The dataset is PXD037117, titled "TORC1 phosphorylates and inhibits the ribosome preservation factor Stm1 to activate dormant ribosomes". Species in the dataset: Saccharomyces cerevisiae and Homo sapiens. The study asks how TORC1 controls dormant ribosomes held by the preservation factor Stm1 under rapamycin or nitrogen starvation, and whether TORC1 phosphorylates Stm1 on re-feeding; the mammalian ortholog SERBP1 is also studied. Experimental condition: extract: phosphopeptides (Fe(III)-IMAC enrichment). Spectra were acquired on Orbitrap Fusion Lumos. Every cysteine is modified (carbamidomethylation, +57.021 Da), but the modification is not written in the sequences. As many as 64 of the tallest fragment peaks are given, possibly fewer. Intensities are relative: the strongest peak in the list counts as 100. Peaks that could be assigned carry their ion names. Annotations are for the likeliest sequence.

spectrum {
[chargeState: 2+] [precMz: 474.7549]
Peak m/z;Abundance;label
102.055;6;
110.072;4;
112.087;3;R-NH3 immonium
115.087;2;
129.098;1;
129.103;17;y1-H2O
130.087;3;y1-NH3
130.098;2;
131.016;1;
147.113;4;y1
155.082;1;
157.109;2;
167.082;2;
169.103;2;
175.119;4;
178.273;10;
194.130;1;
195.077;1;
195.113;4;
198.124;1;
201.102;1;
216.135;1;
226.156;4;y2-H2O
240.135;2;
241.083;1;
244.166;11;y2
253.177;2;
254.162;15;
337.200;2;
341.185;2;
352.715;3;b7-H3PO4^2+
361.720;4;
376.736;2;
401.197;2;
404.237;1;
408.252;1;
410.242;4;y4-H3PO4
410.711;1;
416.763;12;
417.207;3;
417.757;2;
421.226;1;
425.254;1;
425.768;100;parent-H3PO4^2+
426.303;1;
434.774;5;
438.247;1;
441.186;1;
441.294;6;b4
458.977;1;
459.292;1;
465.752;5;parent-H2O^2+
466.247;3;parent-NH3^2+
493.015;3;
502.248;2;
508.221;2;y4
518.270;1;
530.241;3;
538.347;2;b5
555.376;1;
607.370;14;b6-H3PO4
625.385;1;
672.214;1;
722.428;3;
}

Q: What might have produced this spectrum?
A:
  RVGKPS[Phospho]PK (0.99)

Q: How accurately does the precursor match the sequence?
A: Calculated m/z: 474.7550; error: -0.1 ppm.

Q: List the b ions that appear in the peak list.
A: b4 and b5.

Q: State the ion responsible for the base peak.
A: The peak at m/z 425.768 is the ion parent-H3PO4^2+, which here means the whole peptide after loss of phosphoric acid.